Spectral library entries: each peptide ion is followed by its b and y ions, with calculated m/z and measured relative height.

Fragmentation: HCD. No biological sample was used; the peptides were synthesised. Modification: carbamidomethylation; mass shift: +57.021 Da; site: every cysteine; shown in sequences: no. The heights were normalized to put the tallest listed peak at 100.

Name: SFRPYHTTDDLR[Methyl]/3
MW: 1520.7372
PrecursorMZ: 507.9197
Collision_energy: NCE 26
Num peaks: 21
189.1346 6 y1
235.1077 1 b2
302.2187 100 y2
367.6876 5 y6(2+)
391.2088 6 b3
394.6956 53 b6(2+)
417.2456 9 y3
436.2170 14 y7(2+)
445.2194 33 b7(2+)
495.7432 3 b8(2+)
532.2725 23 y4
553.2567 12 b9(2+)
566.2751 5 y9(2+)
610.7702 83 b10(2+)
633.3203 45 y5
644.3256 6 y10(2+)
651.3250 36 b5
667.3122 2 b11(2+)
717.8599 1 y11(2+)
734.3679 60 y6
788.3839 20 b6

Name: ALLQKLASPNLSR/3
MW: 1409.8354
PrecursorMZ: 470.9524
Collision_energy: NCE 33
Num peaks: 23
175.1190 16 y1
185.1284 45 b2
262.1510 17 y2
293.6690 54 y5(2+)
298.2125 7 b3
334.2287 3 b6(2+)
337.1850 4 y6(2+)
375.2350 25 y3
426.2711 4 b4
489.2780 49 y4
493.2931 31 y9(2+)
554.3661 9 b5
557.3224 5 y10(2+)
586.3307 100 y5
613.8644 12 y11(2+)
667.4501 10 b6
670.4064 3 y12(2+)
673.3628 49 y6
738.4872 7 b7
744.3999 80 y7
825.5193 5 b8
857.4839 75 y8
985.5789 40 y9

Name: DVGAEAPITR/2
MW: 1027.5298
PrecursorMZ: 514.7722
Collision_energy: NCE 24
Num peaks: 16
175.1190 2 y1
215.1026 41 b2
272.1241 29 b3
276.1666 2 y2
343.1612 16 b4
343.6952 2 y6(2+)
379.2138 1 y7(2+)
407.7245 5 y8(2+)
457.2587 2 y9(2+)
472.2038 7 b5
486.3035 37 y4
543.2409 7 b6
557.3406 35 y5
686.3832 42 y6
757.4203 10 y7
814.4418 100 y8

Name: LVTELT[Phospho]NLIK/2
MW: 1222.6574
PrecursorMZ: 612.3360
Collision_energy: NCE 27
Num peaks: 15
147.1128 16 y1
213.1598 41 b2
260.1969 7 y2
314.2074 7 b3
373.2809 2 y3
443.2500 2 b4
487.3239 7 y4
506.2597 18 y8(2+)
555.7939 4 y9(2+)
668.3379 4 y5
781.4219 14 y6
910.4645 8 y7
964.4751 4 b8
1011.5122 100 y8
1110.5806 5 y9

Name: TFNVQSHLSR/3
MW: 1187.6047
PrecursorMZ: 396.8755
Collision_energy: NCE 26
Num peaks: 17
175.1190 9 y1
249.1234 19 b2
256.6506 7 y4(2+)
262.1510 15 y2
300.1666 9 y5(2+)
363.1663 1 b3
364.1959 17 y6(2+)
375.2350 18 y3
413.7301 40 y7(2+)
462.2347 23 b4
470.7516 76 y8(2+)
512.2939 23 y4
544.2858 22 y9(2+)
599.3260 76 y5
727.3846 100 y6
826.4530 13 y7
940.4959 2 y8

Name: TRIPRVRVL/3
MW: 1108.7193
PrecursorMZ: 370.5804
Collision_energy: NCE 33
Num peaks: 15
132.1019 31 y1
186.1237 4 b3(2+)
231.1703 3 y2
258.1561 32 b2
312.7007 18 b5(2+)
362.2348 20 b6(2+)
370.2505 49 y6(2+)
371.2401 100 b3
387.2714 12 y3
426.7925 39 y7(2+)
440.2854 12 b7(2+)
486.3398 27 y4
489.8196 2 b8(2+)
723.4624 9 b6
739.4937 3 y6

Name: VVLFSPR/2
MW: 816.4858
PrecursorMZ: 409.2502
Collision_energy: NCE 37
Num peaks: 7
175.1190 17 y1
199.1441 33 b2
272.1717 18 y2
359.2037 24 y3
506.2722 57 y4
619.3562 100 y5
718.4246 13 y6

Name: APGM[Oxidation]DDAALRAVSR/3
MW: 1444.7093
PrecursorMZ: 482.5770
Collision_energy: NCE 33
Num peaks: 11
169.0972 11 b2
175.1190 7 y1
226.1186 4 b3
386.7430 4 y7(2+)
422.2616 54 y8(2+)
432.2565 5 y4
479.7751 30 y9(2+)
537.2885 36 y10(2+)
610.8062 21 y11(2+)
639.3170 100 y12(2+)
687.8433 12 y13(2+)

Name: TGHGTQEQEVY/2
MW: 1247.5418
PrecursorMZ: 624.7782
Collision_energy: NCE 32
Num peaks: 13
182.0812 43 y1
281.1496 25 y2
296.1353 9 b3
353.1568 9 b4
356.1565 15 b7(2+)
420.1858 32 b8(2+)
454.2045 10 b5
484.7070 40 b9(2+)
582.2631 29 b6
711.3057 38 b7
839.3642 45 b8
968.4068 100 b9
1067.4752 12 b10

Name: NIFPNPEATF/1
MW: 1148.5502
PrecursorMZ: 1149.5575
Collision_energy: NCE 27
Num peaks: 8
228.1343 16 b2
375.2027 23 b3
564.2664 81 y5
586.2984 6 b5
775.3621 100 y7
883.4308 6 b8
922.4305 41 y8
984.4785 7 b9

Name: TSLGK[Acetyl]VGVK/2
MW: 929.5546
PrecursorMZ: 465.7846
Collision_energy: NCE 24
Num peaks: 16
147.1128 7 y1
189.0870 46 b2
246.1812 2 y2
302.1711 3 b3
303.2027 10 y3
359.1925 1 b4
371.7447 44 y7(2+)
402.2711 10 y4
415.2607 12 y8(2+)
529.2980 2 b5
572.3766 8 y5
628.3665 2 b6
629.3981 100 y6
742.4822 95 y7
784.4564 2 b8
829.5142 19 y8

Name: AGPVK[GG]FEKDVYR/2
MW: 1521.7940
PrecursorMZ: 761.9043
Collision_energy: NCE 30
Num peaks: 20
175.1190 10 y1
226.1186 10 b3
325.1870 6 b4
338.1823 6 y2
437.2507 25 y3
552.2776 7 y4
567.3250 15 b5
599.8144 30 y8(2+)
649.3486 5 y9(2+)
680.3726 14 y5
697.8750 100 y10(2+)
714.3933 3 b6
726.3857 35 y11(2+)
809.4152 21 y6
843.4359 6 b7
956.4836 68 y7
1086.5579 9 b9
1198.6215 35 y8
1297.6899 7 y9
1348.6896 3 b11